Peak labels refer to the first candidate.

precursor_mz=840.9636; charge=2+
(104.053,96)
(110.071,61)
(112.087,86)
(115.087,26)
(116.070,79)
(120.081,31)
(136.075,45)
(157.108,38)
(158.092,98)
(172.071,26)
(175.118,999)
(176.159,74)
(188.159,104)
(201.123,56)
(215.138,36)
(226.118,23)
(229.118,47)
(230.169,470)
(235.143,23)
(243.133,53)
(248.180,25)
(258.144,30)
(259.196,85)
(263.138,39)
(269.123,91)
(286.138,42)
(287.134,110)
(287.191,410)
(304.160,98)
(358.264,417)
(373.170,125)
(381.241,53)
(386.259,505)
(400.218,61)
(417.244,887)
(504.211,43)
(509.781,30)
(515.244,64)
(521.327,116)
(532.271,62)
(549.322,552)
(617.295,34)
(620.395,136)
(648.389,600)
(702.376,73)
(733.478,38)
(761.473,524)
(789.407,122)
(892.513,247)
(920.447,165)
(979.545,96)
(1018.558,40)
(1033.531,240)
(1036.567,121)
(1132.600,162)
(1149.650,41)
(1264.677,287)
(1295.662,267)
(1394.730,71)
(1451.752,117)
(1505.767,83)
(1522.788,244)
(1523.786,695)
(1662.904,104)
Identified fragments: 175.118 -> y1+ +R, 304.160 -> y2+ +E, 417.244 -> y3+ +I, 532.271 -> y4+ +D, 702.376 -> y6+ +GL, 789.407 -> y7+ +S, 920.447 -> y8+ +M, 1033.531 -> y9+ +L, 1132.600 -> y10+ +V, 1295.662 -> y11+ +Y, 1394.730 -> y12+ +V, 287.191 -> b1+ +[TMT6plex]-G, 386.259 -> b2+ +V, 549.322 -> b3+ +Y, 648.389 -> b4+ +V, 761.473 -> b5+ +L, 892.513 -> b6+ +M, 979.545 -> b7+ +S, 1036.567 -> b8+ +G, 1149.650 -> b9+ +L, 1264.677 -> b10+ +D, 157.108 -> y1-H2O+, 158.092 -> y1-NH3+, 287.134 -> y2-NH3+, 400.218 -> y3-NH3+, 515.244 -> y4-NH3+, 1018.558 -> b8-H2O+, 259.196 -> a1+, 358.264 -> a2+, 521.327 -> a3+, 620.395 -> a4+, 733.478 -> a5+, 201.123 -> int(LD-CO), 215.138 -> int(IE-CO), 229.118 -> int(LD), 235.143 -> int(VY-CO), 243.133 -> int(IE), 258.144 -> int(SGL), 263.138 -> int(VY), 286.138 -> int(GLD), 373.170 -> int(SGLD), 104.053 -> M immonium, 112.087 -> R-NH3 immonium, 136.075 -> Y immonium, 230.169 -> intact tag
Top hit: [TMT6plex]-GVYVLMSGLDIER (0.99)
Modified residues: a TMT 6/10/11-plex tag on the N-terminus | Formula: C72[13C]4H126N17[15N]O22S | Calculated mass: 1679.9119 Da | Precursor error: +0.4 ppm | Share of listed intensity explained: 82% | Taxon: Nematostella vectensis | Residues the ladder does not order: none

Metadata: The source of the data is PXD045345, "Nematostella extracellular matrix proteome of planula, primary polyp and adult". The sample material stems from Nematostella vectensis. The sample: material: decellularized mesoglea (extracellular matrix). Digestion enzyme: trypsin. Instrument = Q Exactive.